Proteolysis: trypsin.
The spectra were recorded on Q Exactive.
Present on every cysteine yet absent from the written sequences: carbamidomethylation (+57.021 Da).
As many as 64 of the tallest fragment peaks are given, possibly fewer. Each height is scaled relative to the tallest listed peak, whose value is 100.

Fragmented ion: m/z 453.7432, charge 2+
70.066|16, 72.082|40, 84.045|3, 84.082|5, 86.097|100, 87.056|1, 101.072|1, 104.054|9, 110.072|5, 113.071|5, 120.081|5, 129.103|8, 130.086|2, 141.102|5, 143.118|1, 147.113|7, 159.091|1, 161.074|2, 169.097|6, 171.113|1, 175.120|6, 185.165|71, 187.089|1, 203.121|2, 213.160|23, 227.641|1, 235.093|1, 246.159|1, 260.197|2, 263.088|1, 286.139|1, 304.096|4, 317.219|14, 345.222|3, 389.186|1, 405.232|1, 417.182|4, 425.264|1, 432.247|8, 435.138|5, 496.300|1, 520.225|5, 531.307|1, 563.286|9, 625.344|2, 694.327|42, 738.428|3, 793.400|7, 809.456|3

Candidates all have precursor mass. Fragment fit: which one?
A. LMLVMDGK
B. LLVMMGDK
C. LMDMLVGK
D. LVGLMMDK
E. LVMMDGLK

Answer: E
Per candidate, the matched b and y ions number 2 for A, 2 for B, 2 for C, 4 for D and 8 for E.

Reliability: confident, 99%
Interpreted peaks: 72.08 -> immonium V, 84.08 -> immonium K-NH3, 86.10 -> immonium L/I, 104.05 -> immonium M, 129.10 -> y1-H2O, 130.09 -> y1-NH3, 143.12 -> GL-CO internal, 147.11 -> y1, 171.11 -> GL internal, 185.17 -> a2, 213.16 -> b2, 235.09 -> MM-CO internal, 260.20 -> y2, 263.09 -> MM internal, 286.14 -> DGL internal, 304.10 -> MDG internal, 317.22 -> y3, 417.18 -> MDGL internal, 432.25 -> y4, 435.14 -> MMDG internal, 563.29 -> y5, 694.33 -> y6, 793.40 -> y7